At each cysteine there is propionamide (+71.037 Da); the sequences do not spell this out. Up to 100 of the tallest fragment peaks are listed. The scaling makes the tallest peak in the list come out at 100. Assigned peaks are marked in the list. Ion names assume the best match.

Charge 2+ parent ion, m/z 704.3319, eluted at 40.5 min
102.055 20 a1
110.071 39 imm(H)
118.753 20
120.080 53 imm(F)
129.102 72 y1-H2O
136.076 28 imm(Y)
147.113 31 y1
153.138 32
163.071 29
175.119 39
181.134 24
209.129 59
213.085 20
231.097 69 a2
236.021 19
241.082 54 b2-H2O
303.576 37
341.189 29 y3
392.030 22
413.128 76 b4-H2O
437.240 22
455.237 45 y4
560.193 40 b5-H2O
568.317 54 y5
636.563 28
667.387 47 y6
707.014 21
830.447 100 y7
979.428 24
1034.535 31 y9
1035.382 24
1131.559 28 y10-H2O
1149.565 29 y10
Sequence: EEDGFYVINGHK (0.99)
Modifications: none | Calculated mass: 1406.6466 Da | Precursor mass error: +1.8 ppm | Intensity explained: 67% | Cleavages seen: 8 of 11 | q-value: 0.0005 | Measured neutral mass: 1406.649 Da | Stretches of unproven order: G4-F5, G10-H11

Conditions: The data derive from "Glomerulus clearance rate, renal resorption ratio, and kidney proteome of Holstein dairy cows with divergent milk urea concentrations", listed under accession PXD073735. Source species: Bos taurus. Sample conditions: strain: German Holstein; material: kidney cortex and medulla; medium: total mixed ration, 15% crude protein. Protease for the digest: trypsin. Measurements were performed with Q Exactive HF as the instrument.